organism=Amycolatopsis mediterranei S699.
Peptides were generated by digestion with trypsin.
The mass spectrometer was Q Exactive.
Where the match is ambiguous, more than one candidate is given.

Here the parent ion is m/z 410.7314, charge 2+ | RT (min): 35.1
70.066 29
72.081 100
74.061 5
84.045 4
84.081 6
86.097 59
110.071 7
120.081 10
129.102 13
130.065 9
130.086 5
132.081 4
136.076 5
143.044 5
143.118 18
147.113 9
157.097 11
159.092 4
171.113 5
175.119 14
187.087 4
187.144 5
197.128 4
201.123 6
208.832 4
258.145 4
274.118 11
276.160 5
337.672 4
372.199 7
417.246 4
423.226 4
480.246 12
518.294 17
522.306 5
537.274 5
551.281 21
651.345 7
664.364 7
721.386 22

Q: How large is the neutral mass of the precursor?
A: 819.448 Da, where the mass equals 2 times (m/z − 1.00728).

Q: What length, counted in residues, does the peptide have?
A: A total of 8 residues.

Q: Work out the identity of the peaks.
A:
147.113,y1
423.226,y3
480.246,y4
551.281,y5
664.364,y6
721.386,y7
157.097,b2
130.086,y1-NH3
258.145,y2-H2O
129.102,a2
143.118,int. GL-CO
171.113,int. GL
72.081,imm. V
84.045,imm. E-H2O
84.081,imm. K-NH3
86.097,imm. L/I
120.081,imm. F

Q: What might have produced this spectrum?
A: VGLAGFEK
Conf.: confident
Alternative assignments: n/a

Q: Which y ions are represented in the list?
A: y1, y3, y4, y5, y6 and y7.

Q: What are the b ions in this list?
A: b2.